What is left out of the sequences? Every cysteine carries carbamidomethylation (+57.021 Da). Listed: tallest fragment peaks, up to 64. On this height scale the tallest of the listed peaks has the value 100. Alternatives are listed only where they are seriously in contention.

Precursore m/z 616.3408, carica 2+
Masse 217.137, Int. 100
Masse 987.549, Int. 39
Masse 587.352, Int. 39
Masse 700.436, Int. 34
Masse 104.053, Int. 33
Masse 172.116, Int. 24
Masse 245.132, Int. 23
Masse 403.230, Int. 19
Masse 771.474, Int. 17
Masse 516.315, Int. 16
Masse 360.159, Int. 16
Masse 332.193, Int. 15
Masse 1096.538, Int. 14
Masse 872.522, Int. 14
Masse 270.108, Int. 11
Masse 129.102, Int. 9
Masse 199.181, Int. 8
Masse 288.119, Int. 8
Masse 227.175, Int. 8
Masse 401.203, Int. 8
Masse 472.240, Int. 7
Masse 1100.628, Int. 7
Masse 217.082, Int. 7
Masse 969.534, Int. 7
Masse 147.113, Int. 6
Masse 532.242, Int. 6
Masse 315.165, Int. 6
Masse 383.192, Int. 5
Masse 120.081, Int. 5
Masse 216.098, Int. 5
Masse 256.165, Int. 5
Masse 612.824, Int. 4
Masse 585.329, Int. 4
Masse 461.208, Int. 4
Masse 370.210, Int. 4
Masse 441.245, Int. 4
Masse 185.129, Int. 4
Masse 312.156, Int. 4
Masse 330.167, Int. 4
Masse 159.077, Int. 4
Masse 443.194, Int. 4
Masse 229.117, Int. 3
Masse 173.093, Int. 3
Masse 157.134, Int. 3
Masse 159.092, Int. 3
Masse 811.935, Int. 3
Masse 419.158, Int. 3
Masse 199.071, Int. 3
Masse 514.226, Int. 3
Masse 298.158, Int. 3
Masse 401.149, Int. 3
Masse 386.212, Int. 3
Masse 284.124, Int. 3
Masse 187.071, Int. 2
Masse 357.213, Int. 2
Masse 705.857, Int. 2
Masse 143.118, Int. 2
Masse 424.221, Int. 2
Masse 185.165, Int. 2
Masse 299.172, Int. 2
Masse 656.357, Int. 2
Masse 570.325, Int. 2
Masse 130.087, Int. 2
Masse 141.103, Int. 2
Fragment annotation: y1 = 147.11, y3 = 332.19, y4 = 403.23, y5 = 516.32, y6 = 587.35, y7 = 700.44, y8 = 771.47, y9 = 872.52, y10 = 987.55, y11 = 1100.63, b2 = 245.13, b3 = 360.16, b4 = 461.21, b5 = 532.24, y1-H2O = 129.10, y1-NH3 = 130.09, y3-NH3 = 315.17, y6-NH3 = 570.33, y10-H2O = 969.53, b4-H2O = 443.19, a2 = 217.14, internal AI-CO = 157.13, internal TA = 173.09, internal AI = 185.13, internal DT-H2O = 199.07, internal DT = 217.08, internal LD = 229.12, internal AIA = 256.17, internal DTA-H2O = 270.11, internal DTA = 288.12, internal LAN = 299.17, internal LDT-H2O = 312.16, internal LDT = 330.17, internal TAIA = 357.21, internal ALAN = 370.21, internal LDTA = 401.20, imm M = 104.05
Suggested sequence: MLDTAIALANAK (0.99)
Modified residues: none; Formula: C53H94N14O17S; Calculated monoisotopic mass: 1230.6642 Da; Matched intensity: 79%; Bonds covered: 10 of 11; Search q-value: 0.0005; Source protein: Glyceraldehyde-3-phosphate dehydrogenase (gap, A0AAW9CYQ8); Species: Burkholderia thailandensis; Neutral mass: 1230.667 Da

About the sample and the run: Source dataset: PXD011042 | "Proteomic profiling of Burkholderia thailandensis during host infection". Organisms in this study: Homo sapiens and Burkholderia thailandensis. Click reaction with biotin-alkyne and streptavidin enrichment; short SDS-PAGE lane cut into 10 bands, in-gel trypsin digestion; nanoLC C18 coupled to Q Exactive, data-dependent top-15, label-free spectral counting. The sample was digested using trypsin. Spectrometer: Q Exactive.